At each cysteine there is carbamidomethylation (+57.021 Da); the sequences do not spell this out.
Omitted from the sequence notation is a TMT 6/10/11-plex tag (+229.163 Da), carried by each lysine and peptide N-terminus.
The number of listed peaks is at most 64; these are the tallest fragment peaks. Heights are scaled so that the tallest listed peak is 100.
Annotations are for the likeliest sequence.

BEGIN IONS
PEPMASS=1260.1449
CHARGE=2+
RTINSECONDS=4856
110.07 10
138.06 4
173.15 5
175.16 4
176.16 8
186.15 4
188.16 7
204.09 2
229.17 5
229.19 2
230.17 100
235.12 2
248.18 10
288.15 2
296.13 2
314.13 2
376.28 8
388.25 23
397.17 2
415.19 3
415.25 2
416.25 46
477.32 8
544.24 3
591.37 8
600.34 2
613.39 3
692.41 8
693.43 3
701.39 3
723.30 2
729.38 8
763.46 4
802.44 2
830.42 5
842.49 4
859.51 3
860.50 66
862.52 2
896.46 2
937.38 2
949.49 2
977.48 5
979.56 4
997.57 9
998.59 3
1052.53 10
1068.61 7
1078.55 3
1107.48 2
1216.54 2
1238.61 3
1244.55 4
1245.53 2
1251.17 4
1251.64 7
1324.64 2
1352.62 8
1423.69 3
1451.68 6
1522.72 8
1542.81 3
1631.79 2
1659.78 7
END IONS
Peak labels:
376.28 → y1 +K
477.32 → y2 +T
591.37 → y3 +N
692.41 → y4 +T
763.46 → y5 +A
860.50 → y6 +P
997.57 → y7 +H
1068.61 → y8 +A
1542.81 → y12
1052.53 → y17²⁺
416.25 → b1 +W
600.34 → b3 +PS
729.38 → b4 +E
830.42 → b5 +T
977.48 → b6 +F
1078.55 → b7 +T
1352.62 → b9 +CN
1451.68 → b10 +V
1522.72 → b11 +A
1659.78 → b12 +H
842.49 → y6-H2O
979.56 → y7-H2O
388.25 → a1
701.39 → a4
1423.69 → a10
1631.79 → a12
1251.64 → prec-NH3²⁺
235.12 → HP internal
296.13 → PSE-H2O internal
314.13 → PSE internal
415.19 → PSET internal
110.07 → Imm-H
230.17 → intact tag
Match: WPSETFTCNVAHPATNTK
Posterior probability: 99%
Next best: n/a
Modified residues: only the fixed ones | Matched intensity: 80% | Residues the ladder does not order: P2-S3, C8-N9

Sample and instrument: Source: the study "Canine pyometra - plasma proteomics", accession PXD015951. Organism: Canis lupus familiaris. The proteins were cleaved with trypsin. The instrument used was Q Exactive Plus.